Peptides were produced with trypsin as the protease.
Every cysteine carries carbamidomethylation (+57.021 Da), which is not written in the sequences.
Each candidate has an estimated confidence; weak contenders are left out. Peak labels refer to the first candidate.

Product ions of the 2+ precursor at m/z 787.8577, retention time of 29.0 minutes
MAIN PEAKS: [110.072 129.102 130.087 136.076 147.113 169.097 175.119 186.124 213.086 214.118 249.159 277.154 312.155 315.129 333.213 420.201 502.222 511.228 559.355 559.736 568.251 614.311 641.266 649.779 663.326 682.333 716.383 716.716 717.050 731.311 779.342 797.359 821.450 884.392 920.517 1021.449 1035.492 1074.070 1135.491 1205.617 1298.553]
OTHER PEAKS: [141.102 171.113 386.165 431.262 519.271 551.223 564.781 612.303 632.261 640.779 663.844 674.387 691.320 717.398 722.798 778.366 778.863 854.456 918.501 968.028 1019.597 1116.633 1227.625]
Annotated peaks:
175.12 y1
420.20 y4
519.27 y5
682.33 y6
797.36 y7
884.39 y8
1021.45 y9
511.23 y9²⁺
1135.49 y10
568.25 y10²⁺
1298.55 y11
649.78 y11²⁺
731.31 y12²⁺
277.15 b2
691.32 b5
502.22 y9-H2O²⁺
559.74 y10-NH3²⁺
640.78 y11-H2O²⁺
641.27 y11-NH3²⁺
722.80 y12-NH3²⁺
249.16 a2
663.33 a5
779.34 precursor-NH3²⁺
214.12 int. VGG
110.07 H immonium
136.08 Y immonium
Peptide call: IYYNHSDYVGGMR (0.99)
Mods: none | Theoretical neutral mass: 1573.6984 Da | Precursor error: +1.6 ppm | Intensity explained: 51% | Bond coverage: 10 of 12 | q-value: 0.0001 | Order taken from the database: G10-M12